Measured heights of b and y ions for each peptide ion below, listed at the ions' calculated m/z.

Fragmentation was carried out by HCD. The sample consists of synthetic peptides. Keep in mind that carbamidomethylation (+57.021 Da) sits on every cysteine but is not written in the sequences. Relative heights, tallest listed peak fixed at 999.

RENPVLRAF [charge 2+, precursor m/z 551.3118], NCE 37
166.086 463 y1+
237.123 260 y2+
249.127 98 b4++
286.151 235 b2+
298.661 137 b5++
351.719 68 y6++
393.224 106 y3+
400.194 824 b3+
433.254 946 b7++
468.772 144 b8++
497.247 46 b4+
506.309 123 y4+
596.315 999 b5+
605.377 74 y5+
702.430 770 y6+
709.399 585 b6+
816.473 607 y7+
945.515 438 y8+

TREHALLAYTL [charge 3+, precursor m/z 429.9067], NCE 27
132.102 407 y1+
233.150 137 y2+
262.632 56 b4++
298.151 155 b5++
354.693 428 b6++
411.235 785 b7++
446.754 999 b8++
524.258 66 b4+
528.285 98 b9++
578.809 49 b10++
595.295 109 b5+
708.379 142 b6+
821.463 85 b7+
892.500 341 b8+
1055.563 52 b9+

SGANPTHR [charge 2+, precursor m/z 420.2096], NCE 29
145.061 323 b2+
175.119 202 y1+
216.098 224 b3+
255.643 201 y4++
312.178 33 y2+
312.664 112 y5++
330.141 80 b4+
348.183 18 y6++
376.694 27 y7++
413.226 114 y3+
510.278 999 y4+
624.321 290 y5+
695.358 75 y6+

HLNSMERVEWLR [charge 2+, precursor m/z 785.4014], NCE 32
175.119 999 y1+
251.150 845 b2+
474.282 330 y3+
641.803 263 b10++
660.330 160 y10++
698.346 200 b11++
702.393 185 y5+
712.308 168 b6+
716.872 239 y11++
858.494 193 y6+
1096.520 458 b9+
1395.684 241 b11+

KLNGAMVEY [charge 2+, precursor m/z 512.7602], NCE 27
182.081 999 y1+
242.186 11 b2+
242.648 6 b5++
308.168 10 b6++
311.124 91 y2+
356.229 25 b3+
357.702 16 b7++
410.192 18 y3+
413.251 10 b4+
422.223 7 b8++
484.288 124 b5+
615.328 465 b6+
714.397 676 b7+
843.439 766 b8+

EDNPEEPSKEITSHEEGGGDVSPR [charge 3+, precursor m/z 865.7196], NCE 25
175.119 26 y1+
245.077 117 b2+
272.172 63 y2+
359.120 211 b3+
359.204 75 y3+
456.173 31 b4+
458.272 579 y4+
570.257 236 y11++
573.299 20 y5+
585.215 110 b5+
613.773 124 y12++
630.321 43 y6+
634.786 10 b11++
664.297 128 y13++
685.310 13 b12++
687.342 77 y7+
714.258 175 b6+
720.839 123 y14++
744.363 340 y8+
785.361 266 y15++
797.355 126 b14++
849.408 38 y16++
861.876 299 b15++
873.406 379 y9+
892.924 49 y17++
926.398 193 b16++
941.451 999 y18++
954.908 30 b17++
983.419 35 b18++
1002.449 269 y10+
1005.972 166 y19++
1069.443 212 b20++
1119.019 348 y21++
1139.508 51 y11+
1155.480 31 b10+
1162.494 21 b22++
1226.540 34 y12+
1268.564 26 b11+
1369.612 27 b12+
1440.671 20 y14+
1456.644 29 b13+

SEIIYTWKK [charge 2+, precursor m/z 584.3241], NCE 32
147.113 108 y1+
217.082 999 b2+
275.208 160 y2+
330.166 476 b3+
363.203 14 y5++
419.745 43 y6++
443.250 59 b4+
461.287 145 y3+
476.287 146 y7++
540.808 30 y8++
562.335 235 y4+
606.313 12 b5+
725.398 818 y5+
838.482 805 y6+
951.566 444 y7+
1080.609 12 y8+

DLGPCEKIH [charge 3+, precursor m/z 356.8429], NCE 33
156.077 999 y1+
229.118 52 b2+
269.161 145 y2+
286.140 14 b3+
343.668 51 y5++
383.193 31 b4+
392.195 377 y6++
397.256 85 y3+
420.705 213 y7++
526.298 105 y4+
686.329 245 y5+
783.382 9 y6+

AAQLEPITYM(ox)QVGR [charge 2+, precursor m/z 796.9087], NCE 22
143.081 19 b2+
175.119 6 y1+
232.140 44 y2+
271.140 209 b3+
331.209 12 y3+
384.224 156 b4+
435.711 2 y7++
459.267 15 y4+
513.267 473 b5+
540.779 72 y9++
605.300 19 y10++
606.303 29 y5+
610.320 11 b6+
661.842 13 y11++
723.404 27 b7+
725.872 53 y12++
761.390 8 y13++
769.366 45 y6+
824.451 19 b8+
870.414 77 y7+
983.498 18 y8+
987.515 9 b9+
1080.551 999 y9+
1134.550 5 b10+
1209.593 151 y10+
1262.609 4 b11+
1322.677 64 y11+
1361.677 11 b12+

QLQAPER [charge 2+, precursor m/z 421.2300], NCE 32
175.119 322 y1+
236.629 3 y4++
242.150 121 b2+
300.659 5 y5++
304.162 48 y2+
370.208 26 b3+
401.214 866 y3+
472.251 764 y4+
600.310 999 y5+
667.341 4 b6+
713.394 125 y6+